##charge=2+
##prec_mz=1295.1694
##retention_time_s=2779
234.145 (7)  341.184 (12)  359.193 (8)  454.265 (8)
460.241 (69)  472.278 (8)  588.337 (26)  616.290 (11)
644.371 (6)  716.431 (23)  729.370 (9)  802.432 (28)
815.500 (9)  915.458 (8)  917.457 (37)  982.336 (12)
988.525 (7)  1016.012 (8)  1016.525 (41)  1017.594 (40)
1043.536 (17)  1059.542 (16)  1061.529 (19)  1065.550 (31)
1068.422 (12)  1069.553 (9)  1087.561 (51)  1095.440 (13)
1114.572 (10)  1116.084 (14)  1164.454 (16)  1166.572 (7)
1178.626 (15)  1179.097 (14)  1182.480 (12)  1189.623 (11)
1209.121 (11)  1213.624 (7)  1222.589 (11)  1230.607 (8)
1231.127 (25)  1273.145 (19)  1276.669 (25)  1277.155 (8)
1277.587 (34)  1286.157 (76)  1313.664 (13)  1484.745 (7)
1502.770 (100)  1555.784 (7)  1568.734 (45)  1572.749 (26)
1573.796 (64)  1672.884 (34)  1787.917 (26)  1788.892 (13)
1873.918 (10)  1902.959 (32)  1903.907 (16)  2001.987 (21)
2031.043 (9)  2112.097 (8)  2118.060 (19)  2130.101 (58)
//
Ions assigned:
y14+	1502.770
parent-H2O++	1286.157
y4+	460.241
y15+	1573.796
b21+	2130.101
b11+	1087.561
b10+	1016.525
y9+	1017.594
b9+	917.457
y16+	1672.884
y18+	1902.959
b21++	1065.550
b8+	802.432
b16+	1572.749
y17+	1787.917
y5+	588.337
y12+	1276.669
y6+	716.431
b20+	2001.987
y20+	2118.060
y20++	1059.542
y21++	1116.084
b13+	1313.664
b4-H2O+	341.184
y11+	1189.623
y23++	1209.121
b19+	1873.918
b15++	729.370
y19+	2031.043
b11-H2O+	1069.553
y7+	815.500
y19++	1016.012
b5+	472.278
b5-H2O+	454.265
b21-H2O+	2112.097
b4+	359.193
b24-NH3++	1213.624
y2+	234.145
y15-H2O+	1555.784
y14-H2O+	1484.745
ID: TASVLSKDDVAPESGDTTVKKPESK
Confidence: 99%
Alternative assignments: none
Modifications: none | Elemental formula: C109H185N29O43 | Calculated mass: 2588.3181 Da | Explained intensity: 74% | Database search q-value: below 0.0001 | Protein match: Ribosomal L1 domain-containing protein 1 (RSL1D1, O76021) | Residues: 312-336 | Species: Homo sapiens | Neutral mass: 2588.324 Da

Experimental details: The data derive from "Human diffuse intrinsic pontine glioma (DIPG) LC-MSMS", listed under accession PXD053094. The sample originates from Homo sapiens. Recorded for this sample: material: anti-Flag immunoprecipitate from whole-cell lysate; extract: Flag affinity pull-down, SDS-PAGE gel bands. The peptides come from proteins digested with trypsin. Mass spectrometer Q Exactive HF, fragmentation HCD.